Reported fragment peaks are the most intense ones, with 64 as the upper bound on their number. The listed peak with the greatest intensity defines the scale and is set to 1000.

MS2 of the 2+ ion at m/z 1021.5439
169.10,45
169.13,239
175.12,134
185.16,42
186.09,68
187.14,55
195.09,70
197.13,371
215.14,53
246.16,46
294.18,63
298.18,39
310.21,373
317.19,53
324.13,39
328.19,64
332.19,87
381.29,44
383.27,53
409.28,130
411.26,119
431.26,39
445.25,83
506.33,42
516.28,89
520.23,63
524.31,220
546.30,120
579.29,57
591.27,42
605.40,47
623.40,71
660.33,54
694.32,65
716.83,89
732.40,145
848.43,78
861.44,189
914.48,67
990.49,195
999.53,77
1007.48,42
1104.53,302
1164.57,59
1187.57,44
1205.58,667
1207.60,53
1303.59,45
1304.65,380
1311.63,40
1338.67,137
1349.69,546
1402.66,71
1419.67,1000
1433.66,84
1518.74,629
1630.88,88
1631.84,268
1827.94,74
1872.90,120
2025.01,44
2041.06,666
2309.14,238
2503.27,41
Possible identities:
1. LTPVLVDVTNEESVTGAAAR [confident]
Mods: none | Cleavages seen: 15 of 19 | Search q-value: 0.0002 | Protein match: Diacetyl reductase [(S)-acetoin forming] (budC4, A0ABY3ZF63) | Location: 65-84 | Order taken from the database: L1-T2, P3-V4, S13-V14, G16-A17
Matched peaks: 175.12 is y1; 187.14 is a2; 197.13 is b2-H2O; 215.14 is b2; 246.16 is y2; 294.18 is b3-H2O; 298.18 is int TPV; 310.21 is int PVL; 317.19 is y3; 328.19 is int LVD; 383.27 is a4; 409.28 is int PVLV; 411.26 is b4; 445.25 is y5; 506.33 is b5-H2O; 524.31 is int PVLVD; 546.30 is y6; 605.40 is b6-H2O; 732.40 is y8; 861.44 is y9; 914.48 is y18++; 990.49 is y10; 1104.53 is y11; 1187.57 is y12-H2O; 1205.58 is y12; 1304.65 is y13; 1402.66 is y14-NH3; 1419.67 is y14; 1518.74 is y15; 1631.84 is y16; 1827.94 is y18

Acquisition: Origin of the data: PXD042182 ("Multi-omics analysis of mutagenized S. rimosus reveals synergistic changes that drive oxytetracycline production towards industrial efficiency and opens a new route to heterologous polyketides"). Source species: Streptomyces rimosus subsp. rimosus. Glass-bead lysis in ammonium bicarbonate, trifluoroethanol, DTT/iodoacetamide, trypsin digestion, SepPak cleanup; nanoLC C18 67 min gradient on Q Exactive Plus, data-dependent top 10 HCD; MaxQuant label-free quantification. The sample: material: cells. Proteolytic enzyme: trypsin. These are deconvoluted peaks, so an ion of higher charge, the precursor included, can appear at its 1+ m/z.